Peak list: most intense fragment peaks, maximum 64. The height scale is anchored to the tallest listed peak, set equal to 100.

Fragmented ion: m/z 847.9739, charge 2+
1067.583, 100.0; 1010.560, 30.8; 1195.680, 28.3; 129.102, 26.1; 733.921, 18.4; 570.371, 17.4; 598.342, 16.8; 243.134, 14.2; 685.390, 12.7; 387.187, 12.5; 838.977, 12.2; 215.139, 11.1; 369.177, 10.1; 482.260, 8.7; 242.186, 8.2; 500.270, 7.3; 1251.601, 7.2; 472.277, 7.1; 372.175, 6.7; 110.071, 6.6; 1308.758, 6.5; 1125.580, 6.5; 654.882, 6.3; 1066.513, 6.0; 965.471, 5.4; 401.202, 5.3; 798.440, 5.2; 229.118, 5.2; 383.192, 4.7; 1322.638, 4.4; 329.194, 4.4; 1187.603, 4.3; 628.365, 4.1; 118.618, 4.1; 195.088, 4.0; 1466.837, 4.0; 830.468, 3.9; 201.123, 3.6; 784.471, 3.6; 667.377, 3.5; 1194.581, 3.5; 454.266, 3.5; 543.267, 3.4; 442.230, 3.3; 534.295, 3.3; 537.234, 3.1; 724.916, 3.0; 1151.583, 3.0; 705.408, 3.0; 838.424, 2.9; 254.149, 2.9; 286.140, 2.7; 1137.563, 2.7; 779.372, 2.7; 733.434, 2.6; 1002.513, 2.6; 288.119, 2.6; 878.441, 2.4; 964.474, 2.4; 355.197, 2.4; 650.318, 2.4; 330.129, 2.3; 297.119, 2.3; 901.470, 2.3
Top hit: VEGTLKGPEVDLKGPR
Probability: 0.99
PTMs: none
Precursor mass error: -1.8 ppm
Explained intensity: 72%
Backbone bonds with an ion: 11 of 15
Source protein: Neuroblast differentiation-associated protein AHNAK (AHNAK, Q09666)
Protein positions: 4874-4889
Organism: Homo sapiens
Precursor neutral mass: 1693.933 Da
Peaks accounted for:
1067.583, 100.0 <y10>; 1010.560, 30.8 <b10>; 1195.680, 28.3 <y11>; 129.102, 26.1 <?>; 733.921, 18.4 <y14^2>; 570.371, 17.4 <y5>; 598.342, 16.8 <y11^2>; 243.134, 14.2 <?>; 685.390, 12.7 <b7>; 387.187, 12.5 <b4>; 838.977, 12.2 <p-H2O^2>; 215.139, 11.1 <internal TL>; 369.177, 10.1 <b4-H2O>; 482.260, 8.7 <b5-H2O>; 242.186, 8.2 <internal LK>; 500.270, 7.3 <b5>; 1251.601, 7.2 <?>; 472.277, 7.1 <a5>; 372.175, 6.7 <?>; 110.071, 6.6 <?>; 1308.758, 6.5 <y12>; 1125.580, 6.5 <b11>; 654.882, 6.3 <y12^2>; 1066.513, 6.0 <?>; 965.471, 5.4 <?>; 401.202, 5.3 <internal EGTL>; 798.440, 5.2 <y15^2>; 229.118, 5.2 <b2>; 383.192, 4.7 <internal GPEV>; 1322.638, 4.4 <?>; 329.194, 4.4 <y3>; 1187.603, 4.3 <?>; 628.365, 4.1 <b6>; 118.618, 4.1 <?>; 195.088, 4.0 <?>; 1466.837, 4.0 <y14>; 830.468, 3.9 <?>; 201.123, 3.6 <a2>; 784.471, 3.6 <y7>; 667.377, 3.5 <b7-H2O>; 1194.581, 3.5 <?>; 454.266, 3.5 <?>; 543.267, 3.4 <?>; 442.230, 3.3 <?>; 534.295, 3.3 <y10^2>; 537.234, 3.1 <?>; 724.916, 3.0 <y14-H2O^2>; 1151.583, 3.0 <?>; 705.408, 3.0 <y13^2>; 838.424, 2.9 <?>; 254.149, 2.9 <?>; 286.140, 2.7 <b3>; 1137.563, 2.7 <?>; 779.372, 2.7 <?>; 733.434, 2.6 <?>; 1002.513, 2.6 <?>; 288.119, 2.6 <internal EGT>; 878.441, 2.4 <?>; 964.474, 2.4 <?>; 355.197, 2.4 <?>; 650.318, 2.4 <?>; 330.129, 2.3 <?>; 297.119, 2.3 <?>; 901.470, 2.3 <?>

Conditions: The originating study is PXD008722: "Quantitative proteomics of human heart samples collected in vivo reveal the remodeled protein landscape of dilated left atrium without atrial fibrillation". Sample origin: Homo sapiens. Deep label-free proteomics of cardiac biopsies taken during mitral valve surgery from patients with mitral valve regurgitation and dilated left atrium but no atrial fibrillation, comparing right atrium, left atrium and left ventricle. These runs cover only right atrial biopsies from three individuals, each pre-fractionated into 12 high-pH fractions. Experimental condition: material: right atrium biopsy; clinical group: mitral valve regurgitation; fraction: 10. The sample was digested using trypsin. The spectra come from Q Exactive, and fragmentation was by HCD.